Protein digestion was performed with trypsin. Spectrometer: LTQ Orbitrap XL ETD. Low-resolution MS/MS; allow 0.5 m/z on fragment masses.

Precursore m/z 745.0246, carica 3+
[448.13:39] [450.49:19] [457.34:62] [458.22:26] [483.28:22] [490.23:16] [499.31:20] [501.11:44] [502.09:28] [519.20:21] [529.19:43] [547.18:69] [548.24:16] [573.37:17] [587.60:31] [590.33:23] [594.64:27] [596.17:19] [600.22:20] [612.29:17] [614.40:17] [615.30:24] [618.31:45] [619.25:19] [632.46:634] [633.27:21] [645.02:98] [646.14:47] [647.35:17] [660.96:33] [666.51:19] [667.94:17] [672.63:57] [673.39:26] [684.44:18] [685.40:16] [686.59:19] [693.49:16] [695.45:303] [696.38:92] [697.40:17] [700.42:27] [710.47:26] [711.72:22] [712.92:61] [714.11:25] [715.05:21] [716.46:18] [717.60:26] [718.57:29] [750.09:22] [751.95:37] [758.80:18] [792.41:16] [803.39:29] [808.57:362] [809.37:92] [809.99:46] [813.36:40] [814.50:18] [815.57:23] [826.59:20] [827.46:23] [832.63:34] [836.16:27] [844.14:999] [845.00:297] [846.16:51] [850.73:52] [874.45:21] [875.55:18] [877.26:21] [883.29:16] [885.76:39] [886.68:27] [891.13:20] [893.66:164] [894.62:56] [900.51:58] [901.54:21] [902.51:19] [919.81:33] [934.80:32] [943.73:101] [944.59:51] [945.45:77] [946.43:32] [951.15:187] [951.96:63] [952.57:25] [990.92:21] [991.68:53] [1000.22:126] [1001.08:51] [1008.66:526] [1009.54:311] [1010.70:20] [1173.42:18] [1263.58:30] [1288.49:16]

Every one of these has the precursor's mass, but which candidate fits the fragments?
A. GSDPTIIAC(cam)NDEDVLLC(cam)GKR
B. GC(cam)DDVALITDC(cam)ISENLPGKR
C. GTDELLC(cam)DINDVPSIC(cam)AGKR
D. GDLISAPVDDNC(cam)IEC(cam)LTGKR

Answer: B, GC(cam)DDVALITDC(cam)ISENLPGKR.

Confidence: 99%
Interpreted peaks: 457.34 y4; 900.51 y8; 645.02 y11²⁺; 695.45 y12²⁺; 751.95 y13²⁺; 808.57 y14²⁺; 844.14 y15²⁺; 893.66 y16²⁺; 951.15 y17²⁺; 1008.66 y18²⁺; 448.13 b4; 547.18 b5; 618.31 b6; 945.45 b9; 1000.22 y18-NH3²⁺; 529.19 b5-H2O; 600.22 b6-H2O; 548.24 b5 isotope; 619.25 b6 isotope; 901.54 y8 isotope; 946.43 b9 isotope